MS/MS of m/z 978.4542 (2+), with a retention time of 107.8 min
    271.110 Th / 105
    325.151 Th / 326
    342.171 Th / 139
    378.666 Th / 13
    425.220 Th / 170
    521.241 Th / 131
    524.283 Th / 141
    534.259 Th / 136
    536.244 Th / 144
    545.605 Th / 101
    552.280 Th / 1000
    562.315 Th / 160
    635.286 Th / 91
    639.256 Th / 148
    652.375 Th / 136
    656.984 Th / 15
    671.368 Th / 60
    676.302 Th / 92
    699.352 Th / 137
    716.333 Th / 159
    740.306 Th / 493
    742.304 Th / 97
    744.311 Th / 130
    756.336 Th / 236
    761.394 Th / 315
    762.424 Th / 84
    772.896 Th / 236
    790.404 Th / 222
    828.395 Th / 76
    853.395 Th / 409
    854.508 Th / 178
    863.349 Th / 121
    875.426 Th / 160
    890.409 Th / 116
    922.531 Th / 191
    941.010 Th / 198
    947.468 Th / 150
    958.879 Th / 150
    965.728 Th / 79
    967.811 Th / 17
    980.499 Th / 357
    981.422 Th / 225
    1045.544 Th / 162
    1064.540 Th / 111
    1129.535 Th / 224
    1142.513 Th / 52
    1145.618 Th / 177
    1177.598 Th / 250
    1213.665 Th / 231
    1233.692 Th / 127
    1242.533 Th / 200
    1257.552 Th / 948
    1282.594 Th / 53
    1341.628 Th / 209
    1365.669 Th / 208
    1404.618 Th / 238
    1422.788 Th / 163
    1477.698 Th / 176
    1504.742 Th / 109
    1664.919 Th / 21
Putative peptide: [Gln->pyro-Glu]-QNVQVFEFQLTSEEM[Oxidation]K (highly likely)
Elemental formula: C86H130N20O30S; Calculated mass: 1954.8982 Da; Mass error: -2.2 ppm; Bonds covered: 7 of 15; Neutral mass: 1954.894 Da
Explained peaks: 639.256 = y5+, 740.306 = y6+ +T, 853.395 = y7+ +L, 1257.552 = y10+ +EFQ, 1404.618 = y11+ +F, 325.151 = b3+ +[Gln->pyro-Glu]-QNV, 552.280 = b5+ +QV, 699.352 = b6+ +F, 828.395 = b7+ +E, 534.259 = b5-H2O+, 524.283 = a5+

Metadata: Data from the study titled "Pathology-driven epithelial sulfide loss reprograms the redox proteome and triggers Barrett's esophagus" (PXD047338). The sample is from Homo sapiens. Experimental condition: material: esophageal biopsy. Enzyme used for proteolysis: trypsin. Instrument used: timsTOF Pro 2.